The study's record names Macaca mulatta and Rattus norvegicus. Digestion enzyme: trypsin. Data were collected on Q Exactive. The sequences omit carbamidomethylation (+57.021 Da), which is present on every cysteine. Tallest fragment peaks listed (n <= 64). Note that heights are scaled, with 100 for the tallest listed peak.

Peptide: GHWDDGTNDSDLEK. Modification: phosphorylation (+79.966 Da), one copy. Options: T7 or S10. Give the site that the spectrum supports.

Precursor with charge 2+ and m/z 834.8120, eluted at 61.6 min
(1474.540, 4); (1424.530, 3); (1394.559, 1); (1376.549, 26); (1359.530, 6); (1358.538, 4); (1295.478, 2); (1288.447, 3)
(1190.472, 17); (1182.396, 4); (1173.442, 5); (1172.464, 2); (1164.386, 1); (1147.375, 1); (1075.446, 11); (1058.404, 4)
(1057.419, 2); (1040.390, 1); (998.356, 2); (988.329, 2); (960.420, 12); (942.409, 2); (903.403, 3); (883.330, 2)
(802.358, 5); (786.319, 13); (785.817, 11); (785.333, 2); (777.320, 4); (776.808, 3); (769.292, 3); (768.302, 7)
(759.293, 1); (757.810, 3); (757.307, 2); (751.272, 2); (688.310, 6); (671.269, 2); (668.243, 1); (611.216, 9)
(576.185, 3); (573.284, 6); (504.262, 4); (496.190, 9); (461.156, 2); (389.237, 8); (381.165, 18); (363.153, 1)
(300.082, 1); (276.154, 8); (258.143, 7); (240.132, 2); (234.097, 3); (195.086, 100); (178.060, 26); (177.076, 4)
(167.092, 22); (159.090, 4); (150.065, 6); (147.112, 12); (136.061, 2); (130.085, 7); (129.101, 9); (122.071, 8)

Fits S10, not T7: y5+ at 671.269, b7+ at 769.292 and b9+ at 998.356. So it is S10: GHWDDGTNDS(ph)DLEK.

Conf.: 0.99
Peak identities: y1-H2O+ (129.101), y1-NH3+ (130.085), y1+ (147.112), imm(W) (159.090), a2+ (167.092), b2-H2O+ (177.076), b2+ (195.086), y2-H2O+ (258.143), y2+ (276.154), b3-H2O+ (363.153), b3+ (381.165), y3+ (389.237), b4+ (496.190), y4+ (504.262), y5-H3PO4+ (573.284), b5+ (611.216), b6+ (668.243), y5+ (671.269), y6-H3PO4+ (688.310), b7-H2O+ (751.272), y13-H3PO4++ (757.307), y13-H3PO4++ iso1 (757.810), b7+ (769.292), parent-H3PO4++ (785.817), parent-H3PO4++ iso1 (786.319), y7-H3PO4+ (802.358), b8+ (883.330), y8-H3PO4+ (903.403), y9-H3PO4+ (960.420), b9+ (998.356), y9-H2O+ (1040.390), y9+ (1058.404), y10-H3PO4+ (1075.446), b11-H3PO4+ (1182.396), y11-H3PO4+ (1190.472), y11+ (1288.447), b12-H3PO4+ (1295.478), y12-H3PO4+ (1376.549), b13-H3PO4+ (1424.530), y12+ (1474.540)